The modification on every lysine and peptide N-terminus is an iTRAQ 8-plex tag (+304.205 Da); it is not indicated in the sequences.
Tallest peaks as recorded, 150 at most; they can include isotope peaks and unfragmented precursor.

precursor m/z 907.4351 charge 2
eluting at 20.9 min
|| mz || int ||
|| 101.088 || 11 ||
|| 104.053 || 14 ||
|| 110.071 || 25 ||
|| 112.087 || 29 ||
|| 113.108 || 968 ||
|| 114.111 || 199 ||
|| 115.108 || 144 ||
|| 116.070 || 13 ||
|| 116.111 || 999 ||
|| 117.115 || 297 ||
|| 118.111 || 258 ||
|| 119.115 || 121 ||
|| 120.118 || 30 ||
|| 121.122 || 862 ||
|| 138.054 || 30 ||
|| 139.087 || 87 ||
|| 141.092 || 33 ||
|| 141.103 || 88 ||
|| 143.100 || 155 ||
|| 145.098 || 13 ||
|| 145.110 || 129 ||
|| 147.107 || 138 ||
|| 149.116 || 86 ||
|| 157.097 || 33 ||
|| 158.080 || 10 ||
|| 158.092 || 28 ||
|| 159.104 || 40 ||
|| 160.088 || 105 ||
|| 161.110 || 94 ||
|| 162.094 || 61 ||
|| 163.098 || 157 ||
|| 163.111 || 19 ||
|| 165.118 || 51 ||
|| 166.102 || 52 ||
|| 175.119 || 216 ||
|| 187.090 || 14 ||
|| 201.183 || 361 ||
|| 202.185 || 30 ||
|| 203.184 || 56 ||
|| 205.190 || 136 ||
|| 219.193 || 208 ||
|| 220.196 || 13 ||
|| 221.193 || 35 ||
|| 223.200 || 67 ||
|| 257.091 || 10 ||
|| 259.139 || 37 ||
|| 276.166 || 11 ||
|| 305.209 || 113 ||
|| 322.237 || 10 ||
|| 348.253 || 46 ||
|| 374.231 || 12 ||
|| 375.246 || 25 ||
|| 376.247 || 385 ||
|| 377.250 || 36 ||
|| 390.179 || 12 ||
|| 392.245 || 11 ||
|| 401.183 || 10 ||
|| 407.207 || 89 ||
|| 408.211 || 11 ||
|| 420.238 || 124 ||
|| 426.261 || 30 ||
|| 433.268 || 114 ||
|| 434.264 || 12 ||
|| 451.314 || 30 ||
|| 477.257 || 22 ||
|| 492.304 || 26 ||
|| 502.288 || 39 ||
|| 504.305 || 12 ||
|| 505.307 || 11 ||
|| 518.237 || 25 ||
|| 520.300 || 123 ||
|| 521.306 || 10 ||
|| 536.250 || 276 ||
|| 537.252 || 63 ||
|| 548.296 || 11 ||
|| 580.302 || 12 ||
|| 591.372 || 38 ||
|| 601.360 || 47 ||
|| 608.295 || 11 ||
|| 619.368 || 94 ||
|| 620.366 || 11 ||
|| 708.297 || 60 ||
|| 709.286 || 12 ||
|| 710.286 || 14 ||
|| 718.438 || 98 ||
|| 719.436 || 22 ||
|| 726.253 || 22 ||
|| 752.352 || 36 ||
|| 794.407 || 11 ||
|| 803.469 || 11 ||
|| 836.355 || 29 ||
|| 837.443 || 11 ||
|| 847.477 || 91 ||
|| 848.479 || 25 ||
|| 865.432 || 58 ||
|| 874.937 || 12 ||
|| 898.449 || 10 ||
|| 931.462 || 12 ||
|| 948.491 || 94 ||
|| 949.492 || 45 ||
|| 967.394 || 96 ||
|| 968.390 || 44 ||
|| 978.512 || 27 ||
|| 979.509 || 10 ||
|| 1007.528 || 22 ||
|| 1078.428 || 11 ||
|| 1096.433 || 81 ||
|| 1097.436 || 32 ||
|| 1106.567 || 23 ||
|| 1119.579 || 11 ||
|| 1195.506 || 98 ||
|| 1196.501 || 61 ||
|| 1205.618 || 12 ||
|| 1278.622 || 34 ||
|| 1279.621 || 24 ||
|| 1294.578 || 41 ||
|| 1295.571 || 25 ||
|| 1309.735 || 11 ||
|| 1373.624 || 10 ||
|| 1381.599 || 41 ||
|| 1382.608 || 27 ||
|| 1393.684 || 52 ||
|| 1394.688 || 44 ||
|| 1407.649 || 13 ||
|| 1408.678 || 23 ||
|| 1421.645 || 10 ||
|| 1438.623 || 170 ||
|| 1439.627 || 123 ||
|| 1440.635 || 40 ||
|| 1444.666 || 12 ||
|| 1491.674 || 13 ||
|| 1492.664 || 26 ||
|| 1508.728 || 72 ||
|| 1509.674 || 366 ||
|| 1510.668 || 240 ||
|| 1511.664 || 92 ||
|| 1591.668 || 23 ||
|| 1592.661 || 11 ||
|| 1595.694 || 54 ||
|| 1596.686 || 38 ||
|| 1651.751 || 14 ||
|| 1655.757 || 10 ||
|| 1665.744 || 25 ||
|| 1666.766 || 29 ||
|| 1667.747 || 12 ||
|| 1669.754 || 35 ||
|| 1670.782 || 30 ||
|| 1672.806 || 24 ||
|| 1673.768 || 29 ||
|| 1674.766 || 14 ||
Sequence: AGSVVEMQGDEMTR
Confidence: 99%
PTMs: only the fixed ones
Calculated mass: 1812.8653 Da
Precursor mass error: -5.3 ppm
Bonds covered: 12 of 13
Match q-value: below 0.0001
Protein: Isocitrate dehydrogenase [NADP] (A0A3Q1FSA6)
Protein positions: 69-82
Protein's organism: Acanthochromis polyacanthus
Measured neutral mass: 1812.856 Da
Order taken from the database: G9-D10
Assignments: M immonium (104.05) | R-17 immonium (112.09) | reporter (113.11) | reporter (114.11) | reporter (115.11) | reporter (116.11) | reporter (117.12) | reporter (118.11) | reporter (119.12) | reporter (120.12) | reporter (121.12) | y(1)-17 (158.09) | y(1) (175.12) | y(2)-17 (259.14) | y(2) (276.17) | cleaved tag (305.21) | a(1) (348.25) | b(1) (376.25) | b(1) iso1 (377.25) | y(3)-17 (390.18) | y(3) (407.21) | y(3) iso1 (408.21) | b(2) (433.27) | a(3) (492.30) | b(3)-18 (502.29) | y(4)-18 (518.24) | b(3) (520.30) | b(3) iso1 (521.31) | y(4) (536.25) | y(4) iso1 (537.25) | a(4) (591.37) | b(4)-18 (601.36) | b(4) (619.37) | b(4) iso1 (620.37) | y(6) (708.30) | b(5) (718.44) | b(5) iso1 (719.44) | y(7) (836.36) | b(6) (847.48) | b(6) iso1 (848.48) | y(8) (967.39) | y(8) iso1 (968.39) | b(7) (978.51) | b(7) iso1 (979.51) | y(9)-18 (1078.43) | y(9) (1096.43) | y(9) iso1 (1097.44) | b(8) (1106.57) | y(10) (1195.51) | y(10) iso1 (1196.50) | b(10) (1278.62) | b(10) iso1 (1279.62) | y(11) (1294.58) | y(11) iso1 (1295.57) | y(12) (1381.60) | y(12) iso1 (1382.61) | b(11) (1407.65) | y(13) (1438.62) | y(13) iso1 (1439.63) | y(13) iso2 (1440.64)

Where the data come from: The analysed material came from Acanthochromis polyacanthus. Sample details: material: whole brain; time: juvenile, 5 weeks old; extract: protein, tryptic peptides, SCX fractionated; mixed channels: control and elevated CO2 (short-term, long-term, inter-generational) for sensitive and tolerant parental phenotypes. The protease used was trypsin. The experiment used Q Exactive HF as its mass spectrometer.